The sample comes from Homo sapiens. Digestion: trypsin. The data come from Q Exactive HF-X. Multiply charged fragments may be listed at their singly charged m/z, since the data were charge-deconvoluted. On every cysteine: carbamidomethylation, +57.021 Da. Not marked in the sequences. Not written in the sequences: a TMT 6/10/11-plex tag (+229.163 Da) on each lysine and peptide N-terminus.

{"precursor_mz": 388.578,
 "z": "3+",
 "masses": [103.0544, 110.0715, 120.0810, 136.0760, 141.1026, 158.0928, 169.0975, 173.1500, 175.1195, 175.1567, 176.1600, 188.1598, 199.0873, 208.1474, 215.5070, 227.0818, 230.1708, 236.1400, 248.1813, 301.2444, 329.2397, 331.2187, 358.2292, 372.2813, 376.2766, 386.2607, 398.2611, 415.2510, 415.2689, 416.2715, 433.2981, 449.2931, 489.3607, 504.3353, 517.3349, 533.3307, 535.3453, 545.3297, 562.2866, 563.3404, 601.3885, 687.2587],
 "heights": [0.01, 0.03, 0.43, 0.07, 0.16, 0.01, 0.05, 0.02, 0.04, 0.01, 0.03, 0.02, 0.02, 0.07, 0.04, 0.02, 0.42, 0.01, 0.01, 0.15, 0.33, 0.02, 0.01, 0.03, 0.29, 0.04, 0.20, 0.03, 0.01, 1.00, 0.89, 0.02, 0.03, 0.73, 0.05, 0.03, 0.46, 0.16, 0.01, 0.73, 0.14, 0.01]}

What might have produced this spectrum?
VSFPAGK
How sure: firm, 98%

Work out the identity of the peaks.
376.2766: y1 | 433.2981: y2 | 504.3353: y3 | 601.3885: y4 | 329.2397: b1 | 416.2715: b2 | 563.3404: b3 | 398.2611: b2-H2O | 545.3297: b3-H2O | 301.2444: a1 | 535.3453: a3 | 141.1026: PA-CO internal | 169.0975: PA internal | 120.0810: immonium F | 230.1708: cleaved tag

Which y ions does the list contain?
y1, y2, y3 and y4.

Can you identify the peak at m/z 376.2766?
m/z 376.2766 represents y1, namely the last residue (K), charge 1+.

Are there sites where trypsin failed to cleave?
None were missed.

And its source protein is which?
Putative phospholipase B-like 2 (PLBD2, Q8NHP8), residues 200 to 206.